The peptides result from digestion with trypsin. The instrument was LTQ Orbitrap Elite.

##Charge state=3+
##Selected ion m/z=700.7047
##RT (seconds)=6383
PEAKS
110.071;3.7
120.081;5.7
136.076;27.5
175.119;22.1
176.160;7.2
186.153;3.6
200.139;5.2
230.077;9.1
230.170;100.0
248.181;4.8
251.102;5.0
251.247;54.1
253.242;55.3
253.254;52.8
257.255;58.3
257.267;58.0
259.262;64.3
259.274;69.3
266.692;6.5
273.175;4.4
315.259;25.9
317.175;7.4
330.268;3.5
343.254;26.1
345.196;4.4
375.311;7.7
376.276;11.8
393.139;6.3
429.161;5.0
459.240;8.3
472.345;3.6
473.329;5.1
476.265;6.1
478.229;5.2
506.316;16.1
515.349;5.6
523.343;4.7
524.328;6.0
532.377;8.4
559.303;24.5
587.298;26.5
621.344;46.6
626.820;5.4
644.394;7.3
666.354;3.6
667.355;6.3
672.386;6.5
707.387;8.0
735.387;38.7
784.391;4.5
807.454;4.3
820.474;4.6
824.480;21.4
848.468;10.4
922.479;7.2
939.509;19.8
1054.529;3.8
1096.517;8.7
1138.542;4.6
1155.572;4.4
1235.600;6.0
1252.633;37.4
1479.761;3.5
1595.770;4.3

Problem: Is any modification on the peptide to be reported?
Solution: Yes, record a TMT 6/10/11-plex tag on the N-terminus, deamidation on N3 and a TMT 6/10/11-plex tag on K12.

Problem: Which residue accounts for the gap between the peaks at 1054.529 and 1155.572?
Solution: That is a gap of 101.043, so it matches threonine (T) (residue mass 101.048).

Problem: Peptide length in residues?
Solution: The peptide has 13 residues.

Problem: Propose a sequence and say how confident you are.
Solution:
- (+229.16)-IYN(+0.98)NLPTDDYEK(+229.16)R 0.99

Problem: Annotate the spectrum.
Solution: [(230.170, "whole tag"), (621.344, "b3"), (735.387, "b4"), (1252.633, "y8"), (136.076, "immonium Y"), (343.254, "b1"), (315.259, "a1"), (175.119, "y1"), (824.480, "y4"), (939.509, "y5"), (506.316, "b2"), (848.468, "b5"), (532.377, "y2"), (707.387, "a4"), (644.394, "y3-NH3"), (922.479, "y5-NH3"), (266.692, "y2(2+)"), (393.139, "int YN(+0.98)N"), (1235.600, "y8-NH3"), (515.349, "y2-NH3"), (626.820, "y8(2+)"), (429.161, "int PTDD"), (820.474, "a5"), (1155.572, "y7"), (807.454, "y4-NH3"), (1054.529, "y6"), (1479.761, "y10")]

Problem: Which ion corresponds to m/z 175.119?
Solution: Ion: y1. m/z: 175.119. Corresponds to the last residue (R), charge 1+.

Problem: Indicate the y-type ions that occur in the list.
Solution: y1, y2, y4, y5, y6, y7, y8 and y10.

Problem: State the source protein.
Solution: Uncharacterized protein (MGAL_10B003096, A0A8B6DIB6), residues 130 to 142.

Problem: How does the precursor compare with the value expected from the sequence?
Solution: With a calculated m/z of 700.7053, the error comes to -0.9 ppm.